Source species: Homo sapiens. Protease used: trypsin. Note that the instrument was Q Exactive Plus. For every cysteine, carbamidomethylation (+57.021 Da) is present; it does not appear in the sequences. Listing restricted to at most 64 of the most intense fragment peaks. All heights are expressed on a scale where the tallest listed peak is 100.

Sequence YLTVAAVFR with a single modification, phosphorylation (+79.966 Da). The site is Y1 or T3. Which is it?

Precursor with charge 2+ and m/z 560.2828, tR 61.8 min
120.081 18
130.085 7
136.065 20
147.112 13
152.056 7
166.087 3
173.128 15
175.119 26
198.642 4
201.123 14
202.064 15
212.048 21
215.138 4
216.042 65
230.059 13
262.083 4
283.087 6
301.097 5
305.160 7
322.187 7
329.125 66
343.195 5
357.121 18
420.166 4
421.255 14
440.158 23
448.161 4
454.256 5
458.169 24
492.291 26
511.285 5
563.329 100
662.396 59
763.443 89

Answer: Y1 (Y[+79.9663]LTVAAVFR). b(2) at 357.121 and y(7) at 763.443 can be matched with the modification on Y1, but not with it on T3.

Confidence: 0.99
Fragment assignments: 563.329 y(5) | 763.443 y(7) | 329.125 a(2) | 216.042 a(1) | 662.396 y(6) | 492.291 y(4) | 175.119 y(1) | 458.169 b(3) | 440.158 b(3)-H2O | 120.081 F immonium | 357.121 b(2) | 173.128 internal-TV-CO | 421.255 y(3) | 201.123 internal-TV | 322.187 y(2) | 305.160 y(2)-NH3 | 343.195 internal-TVAA | 215.138 internal-LT